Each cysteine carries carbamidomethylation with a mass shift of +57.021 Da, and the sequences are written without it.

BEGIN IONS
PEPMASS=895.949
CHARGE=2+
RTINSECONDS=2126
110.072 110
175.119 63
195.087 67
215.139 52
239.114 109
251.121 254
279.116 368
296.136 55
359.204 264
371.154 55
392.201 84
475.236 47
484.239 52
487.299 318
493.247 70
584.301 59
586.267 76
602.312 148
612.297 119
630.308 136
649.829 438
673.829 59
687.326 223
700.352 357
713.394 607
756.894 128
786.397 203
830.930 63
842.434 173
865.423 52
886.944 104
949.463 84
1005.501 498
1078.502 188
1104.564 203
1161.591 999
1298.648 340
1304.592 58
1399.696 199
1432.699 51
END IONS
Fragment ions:
* 175.119 = y1
* 359.204 = y3
* 487.299 = y4
* 713.394 = y6
* 842.434 = y7
* 1005.501 = y8
* 1104.564 = y9
* 1161.591 = y10
* 1298.648 = y11
* 649.829 = y11++
* 1399.696 = y12
* 700.352 = y12++
* 756.894 = y13++
* 279.116 = b2
* 392.201 = b3
* 493.247 = b4
* 630.308 = b5
* 687.326 = b6
* 786.397 = b7
* 949.463 = b8
* 475.236 = b8++
* 1078.502 = b9
* 1304.592 = b11
* 1432.699 = b12
* 612.297 = b5-H2O
* 251.121 = a2
* 602.312 = a5
* 886.944 = precursor-H2O++
* 195.087 = int(HG)
* 215.139 = int(IT)
* 239.114 = int(TH)
* 296.136 = int(THG)
* 484.239 = int(EPEK)
* 110.072 = immonium H
Sequence: MFITHGVYEPEKPSR, high
Modified residues: none; Formula: C81H123N21O23S; Matched intensity: 95%; Source protein: Fanconi anemia group M protein (FANCM, Q8IYD8); Residues: 640-654; Species: Homo sapiens; Measured neutral mass: 1789.883 Da; Residues whose order the peaks leave open: M1-F2, P10-E11, P13-S14

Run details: This one is from Homo sapiens. The digestion used trypsin. Fragmented by HCD.